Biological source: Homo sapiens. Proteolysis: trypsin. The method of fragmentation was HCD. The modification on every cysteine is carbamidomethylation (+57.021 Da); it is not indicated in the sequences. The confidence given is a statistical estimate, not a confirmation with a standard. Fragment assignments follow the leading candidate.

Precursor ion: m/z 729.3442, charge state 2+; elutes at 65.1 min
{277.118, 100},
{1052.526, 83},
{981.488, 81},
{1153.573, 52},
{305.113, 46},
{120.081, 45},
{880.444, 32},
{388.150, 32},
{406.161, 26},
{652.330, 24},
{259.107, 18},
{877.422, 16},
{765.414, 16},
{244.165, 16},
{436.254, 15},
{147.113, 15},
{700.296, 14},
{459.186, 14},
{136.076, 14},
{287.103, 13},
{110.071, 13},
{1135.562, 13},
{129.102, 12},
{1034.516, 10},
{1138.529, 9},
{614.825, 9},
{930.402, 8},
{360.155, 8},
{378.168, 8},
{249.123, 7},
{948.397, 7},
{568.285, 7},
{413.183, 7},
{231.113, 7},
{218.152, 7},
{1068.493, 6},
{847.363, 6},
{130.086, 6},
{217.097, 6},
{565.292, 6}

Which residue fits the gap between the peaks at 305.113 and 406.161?
The spacing of 101.048 matches threonine (T), whose residue mass is 101.048.

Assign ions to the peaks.
147.113: y1; 218.152: y2; 436.254: y4; 652.330: y6; 765.414: y7; 880.444: y8; 981.488: y9; 1052.526: y10; 1153.573: y11; 305.113: b2; 406.161: b3; 129.102: y1-H2O; 130.086: y1-NH3; 1034.516: y10-H2O; 1135.562: y11-H2O; 568.285: y11-H2O^2; 287.103: b2-H2O; 388.150: b3-H2O; 459.186: b4-H2O; 277.118: a2; 378.168: a3; 231.113: int(FT-H2O); 249.123: int(FT); 120.081: imm F

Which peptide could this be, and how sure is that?
* (+42.01)-DFTATDLSEFAAK, 99%

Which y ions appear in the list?
y1, y2, y4, y6, y7, y8, y9, y10 and y11.

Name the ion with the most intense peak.
Assignment for m/z 277.118: a2, i.e. the first 2 residues (DF), charge 1+, minus CO.

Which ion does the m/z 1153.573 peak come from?
m/z 1153.573 is due to y11, that is, the last 11 residues (TATDLSEFAAK), charge 1+.